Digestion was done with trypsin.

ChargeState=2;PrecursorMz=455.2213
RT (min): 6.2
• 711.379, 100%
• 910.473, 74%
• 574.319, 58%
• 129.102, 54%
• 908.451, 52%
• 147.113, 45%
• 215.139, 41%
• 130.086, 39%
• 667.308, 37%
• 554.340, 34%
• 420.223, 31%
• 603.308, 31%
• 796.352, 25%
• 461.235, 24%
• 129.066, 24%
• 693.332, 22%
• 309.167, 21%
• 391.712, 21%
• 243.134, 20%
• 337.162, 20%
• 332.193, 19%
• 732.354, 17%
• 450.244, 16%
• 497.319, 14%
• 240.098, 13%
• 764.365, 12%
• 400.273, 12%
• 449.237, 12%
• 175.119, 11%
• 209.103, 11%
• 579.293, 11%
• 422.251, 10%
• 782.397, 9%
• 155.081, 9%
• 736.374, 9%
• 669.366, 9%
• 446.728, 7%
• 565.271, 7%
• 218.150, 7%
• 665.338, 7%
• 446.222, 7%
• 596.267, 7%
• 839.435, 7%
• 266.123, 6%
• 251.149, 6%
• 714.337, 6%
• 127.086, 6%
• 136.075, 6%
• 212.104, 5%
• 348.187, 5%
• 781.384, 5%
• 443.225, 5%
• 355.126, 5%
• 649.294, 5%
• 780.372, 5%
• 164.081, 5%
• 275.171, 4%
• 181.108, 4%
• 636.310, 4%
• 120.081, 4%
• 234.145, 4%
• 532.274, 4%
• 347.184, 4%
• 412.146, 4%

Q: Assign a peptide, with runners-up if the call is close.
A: LEAM[Oxidation]TNSK 99%

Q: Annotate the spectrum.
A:
ion	m/z
y1-H2O	129.102
y1-NH3	130.086
y1	147.113
a2	215.139
y2	234.145
b2	243.134
y3	348.187
y4	449.237
y5-CH4SO	532.274
y5	596.267
y6-CH4SO	603.308
y6-H2O	649.294
y6	667.308
y7-CH4SO	732.354
y7	796.352
Apparently also in the isolation window: AGAHLQGGAK (2+), giving b2 129.066, y2 218.150, y3 275.171, y4 332.193, b4 337.162, b5 450.244